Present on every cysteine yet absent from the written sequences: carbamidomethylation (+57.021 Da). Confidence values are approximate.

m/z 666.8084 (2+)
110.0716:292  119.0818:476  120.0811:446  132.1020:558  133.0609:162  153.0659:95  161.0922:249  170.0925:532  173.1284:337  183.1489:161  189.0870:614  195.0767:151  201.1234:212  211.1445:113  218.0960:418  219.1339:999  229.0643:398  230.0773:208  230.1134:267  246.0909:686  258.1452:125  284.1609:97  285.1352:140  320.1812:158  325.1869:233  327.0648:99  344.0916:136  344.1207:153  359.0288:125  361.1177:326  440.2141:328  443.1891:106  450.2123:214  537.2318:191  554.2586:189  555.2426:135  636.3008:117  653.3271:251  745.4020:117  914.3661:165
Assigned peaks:
219.1339  y2
246.0909  b2
132.1020  y1
218.0960  a2
229.0643  b2-NH3
440.2141  internal-DPLN
361.1177  b3
653.3271  internal-PLNDNV
325.1869  internal-PLN
201.1234  y2-H2O
554.2586  internal-PLNDN
914.3661  b8
320.1812  y3
344.1207  internal-NDN
344.0916  b3-NH3
443.1891  internal-NDNV
Top candidate: NMDPLNDNVTSL
Certainty: near certain
Alternative assignments: n/a
Calculated mass: 1331.6027 Da
Explained intensity: 49%
Backbone bonds with an ion: 6 of 11
Taxon: Homo sapiens
Order not fixed by the main ion series: N1-M2, P4-N8

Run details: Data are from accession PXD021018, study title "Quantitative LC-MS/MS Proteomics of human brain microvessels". This sample is of Homo sapiens origin. Recorded for this sample: material: brain microvessels; extract: tryptic peptides (FASP). The digest was prepared with trypsin. Fragmentation was carried out by HCD, with Q Exactive HF as the instrument.